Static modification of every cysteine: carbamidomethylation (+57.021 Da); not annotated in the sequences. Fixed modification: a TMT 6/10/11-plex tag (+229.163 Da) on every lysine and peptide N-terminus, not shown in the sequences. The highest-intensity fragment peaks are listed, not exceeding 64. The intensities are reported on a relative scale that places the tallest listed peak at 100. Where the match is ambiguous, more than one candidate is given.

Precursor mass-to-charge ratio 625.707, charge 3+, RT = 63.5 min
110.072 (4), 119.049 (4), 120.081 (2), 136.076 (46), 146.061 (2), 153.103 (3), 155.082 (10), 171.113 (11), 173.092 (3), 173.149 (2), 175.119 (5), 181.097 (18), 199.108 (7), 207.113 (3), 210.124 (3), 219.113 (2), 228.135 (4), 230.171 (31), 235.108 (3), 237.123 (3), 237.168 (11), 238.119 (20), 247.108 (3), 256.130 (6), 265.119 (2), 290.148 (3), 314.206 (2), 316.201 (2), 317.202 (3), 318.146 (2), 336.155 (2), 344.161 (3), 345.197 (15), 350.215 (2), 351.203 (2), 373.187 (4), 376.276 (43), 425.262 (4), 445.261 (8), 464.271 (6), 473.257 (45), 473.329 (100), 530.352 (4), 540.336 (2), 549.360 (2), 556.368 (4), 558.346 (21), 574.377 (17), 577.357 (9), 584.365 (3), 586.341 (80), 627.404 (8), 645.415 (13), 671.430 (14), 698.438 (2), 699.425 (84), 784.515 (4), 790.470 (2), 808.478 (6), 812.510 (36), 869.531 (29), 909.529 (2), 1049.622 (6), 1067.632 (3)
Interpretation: DQLLLGPTYATPK
Probability: 0.99
Chemical formula: C81[13C]8H145N17[15N]2O24
Calculated monoisotopic mass: 1874.0919 Da
Backbone bonds with an ion: 12 of 12
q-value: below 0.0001
Residues whose order the peaks leave open: none
Explained peaks:
Y immonium 136.076
int. GP 155.082
int. LG 171.113
int. AT 173.092
int. PT-H2O 181.097
int. PT 199.108
int. YA-CO 207.113
whole tag 230.171
int. YA 235.108
int. TY-CO 237.123
y2++ 237.168
int. GPT-H2O 238.119
int. TY-H2O 247.108
int. GPT 256.130
int. TY 265.119
y4-H2O++ 314.206
a1 317.202
int. TYA-H2O 318.146
int. TYA 336.155
b1 345.197
y1 376.276
a2 445.261
b2 473.257
y2 473.329
y3-H2O 556.368
a3 558.346
y3 574.377
b3 586.341
y4-H2O 627.404
y4 645.415
a4 671.430
b4 699.425
a5 784.515
y5-H2O 790.470
y5 808.478
b5 812.510
b6 869.531
y6 909.529
b8-H2O 1049.622
b8 1067.632

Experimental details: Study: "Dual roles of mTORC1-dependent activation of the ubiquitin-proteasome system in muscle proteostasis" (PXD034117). Species sampled: Mus musculus. Proteolysis was carried out with trypsin. Which instrument? Q Exactive HF.